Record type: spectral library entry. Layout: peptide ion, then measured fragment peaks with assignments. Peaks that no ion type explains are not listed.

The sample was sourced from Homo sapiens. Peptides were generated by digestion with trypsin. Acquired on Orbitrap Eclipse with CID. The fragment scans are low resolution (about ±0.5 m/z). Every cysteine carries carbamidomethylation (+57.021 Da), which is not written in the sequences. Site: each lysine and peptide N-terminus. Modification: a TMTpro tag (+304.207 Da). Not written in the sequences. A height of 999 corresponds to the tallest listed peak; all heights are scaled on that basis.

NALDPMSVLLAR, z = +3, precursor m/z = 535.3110
m/z=246.13; relInt=92; ion=y2
m/z=359.38; relInt=237; ion=y3
m/z=360.23; relInt=53; ion=y3 13C
m/z=408.32; relInt=175; ion=b5²⁺
m/z=419.27; relInt=47; ion=b1
m/z=443.85; relInt=999; ion=y8²⁺
m/z=472.30; relInt=142; ion=y4
m/z=490.31; relInt=188; ion=b2
m/z=501.35; relInt=259; ion=y9²⁺
m/z=517.20; relInt=275; ion=b7²⁺
m/z=557.90; relInt=332; ion=y10²⁺
m/z=566.88; relInt=97; ion=b8²⁺
m/z=571.37; relInt=80; ion=y5
m/z=603.37; relInt=129; ion=b3
m/z=623.38; relInt=343; ion=b9²⁺
m/z=658.42; relInt=138; ion=y6
m/z=659.46; relInt=29; ion=y6 13C
m/z=679.83; relInt=296; ion=b10²⁺
m/z=715.52; relInt=84; ion=b11²⁺
m/z=718.42; relInt=578; ion=b4
m/z=719.46; relInt=102; ion=b4 13C
m/z=886.56; relInt=156; ion=y8
m/z=887.54; relInt=57; ion=y8 13C
m/z=1001.53; relInt=82; ion=y9
Confidence in the match: 0.99

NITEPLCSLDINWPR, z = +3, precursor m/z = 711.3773
m/z=272.17; relInt=130; ion=y2
m/z=458.28; relInt=161; ion=y3
m/z=572.37; relInt=172; ion=y4
m/z=573.57; relInt=60; ion=y4 13C
m/z=601.37; relInt=54; ion=b8-H2O²⁺
m/z=610.55; relInt=67; ion=b8²⁺
m/z=633.43; relInt=81; ion=b3
m/z=657.93; relInt=249; ion=b9-H2O²⁺
m/z=686.10; relInt=506; ion=y11²⁺
m/z=724.46; relInt=54; ion=b10²⁺
m/z=762.47; relInt=496; ion=b4
m/z=763.51; relInt=97; ion=b4 13C
m/z=781.00; relInt=236; ion=b11²⁺
m/z=800.44; relInt=197; ion=y6
m/z=801.38; relInt=60; ion=y6 13C
m/z=913.60; relInt=130; ion=y7
m/z=931.18; relInt=999; ion=b13²⁺
m/z=972.58; relInt=86; ion=b6
m/z=1000.59; relInt=91; ion=y8
Confidence in the match: 0.99

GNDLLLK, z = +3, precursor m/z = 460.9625
m/z=282.78; relInt=197; ion=y2²⁺
m/z=339.41; relInt=80; ion=y3²⁺
m/z=352.60; relInt=116; ion=b4²⁺
m/z=409.24; relInt=999; ion=b5²⁺
m/z=433.36; relInt=46; ion=y1-H2O
m/z=451.38; relInt=733; ion=y1
m/z=452.33; relInt=117; ion=y1 13C
m/z=465.97; relInt=71; ion=b6²⁺
m/z=564.43; relInt=625; ion=y2
m/z=565.46; relInt=102; ion=y2 13C
m/z=591.35; relInt=46; ion=b3
m/z=677.50; relInt=43; ion=y3
m/z=704.39; relInt=280; ion=b4
m/z=705.40; relInt=59; ion=b4 13C
m/z=817.51; relInt=327; ion=b5
m/z=818.51; relInt=71; ion=b5 13C
Confidence in the match: 0.90

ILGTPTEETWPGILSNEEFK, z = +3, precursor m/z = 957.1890
m/z=451.33; relInt=336; ion=y1
m/z=580.38; relInt=164; ion=y2-H2O
m/z=598.44; relInt=212; ion=y2
m/z=689.50; relInt=195; ion=b4
m/z=708.00; relInt=832; ion=b10-H2O²⁺
m/z=719.58; relInt=986; ion=y10²⁺
m/z=727.41; relInt=195; ion=y3
m/z=812.67; relInt=253; ion=y11²⁺
m/z=850.63; relInt=253; ion=b13²⁺
m/z=907.13; relInt=341; ion=b14²⁺
m/z=970.48; relInt=162; ion=y5
m/z=1042.55; relInt=156; ion=y15²⁺
m/z=1057.61; relInt=390; ion=y6
m/z=1145.65; relInt=239; ion=b8
m/z=1170.65; relInt=315; ion=y7
m/z=1226.87; relInt=152; ion=y19²⁺
m/z=1228.70; relInt=152; ion=b9-H2O
m/z=1246.68; relInt=233; ion=b9
m/z=1432.80; relInt=999; ion=b10
m/z=1433.84; relInt=302; ion=b10 13C
m/z=1437.85; relInt=513; ion=y10
m/z=1438.88; relInt=163; ion=y10 13C
Confidence in the match: 0.99

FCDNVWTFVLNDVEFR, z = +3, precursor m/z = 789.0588
m/z=322.22; relInt=77; ion=y2
m/z=451.19; relInt=267; ion=y3
m/z=452.26; relInt=69; ion=b1
m/z=550.31; relInt=72; ion=y4
m/z=620.27; relInt=69; ion=y10²⁺
m/z=665.37; relInt=153; ion=y5
m/z=678.99; relInt=999; ion=b8-H2O²⁺
m/z=687.96; relInt=216; ion=b8²⁺
m/z=713.27; relInt=129; ion=y11²⁺
m/z=737.57; relInt=805; ion=b9²⁺
m/z=779.33; relInt=193; ion=y6
m/z=892.45; relInt=272; ion=y7
m/z=893.44; relInt=121; ion=y7 13C
m/z=908.62; relInt=146; ion=b12²⁺
m/z=940.37; relInt=226; ion=b5
m/z=941.41; relInt=100; ion=b5 13C
m/z=958.08; relInt=391; ion=b13²⁺
m/z=991.50; relInt=159; ion=y8
m/z=992.47; relInt=64; ion=y8 13C
m/z=1022.77; relInt=212; ion=b14²⁺
m/z=1126.51; relInt=114; ion=b6
m/z=1127.47; relInt=65; ion=b6 13C
m/z=1138.55; relInt=62; ion=y9
Confidence in the match: 0.99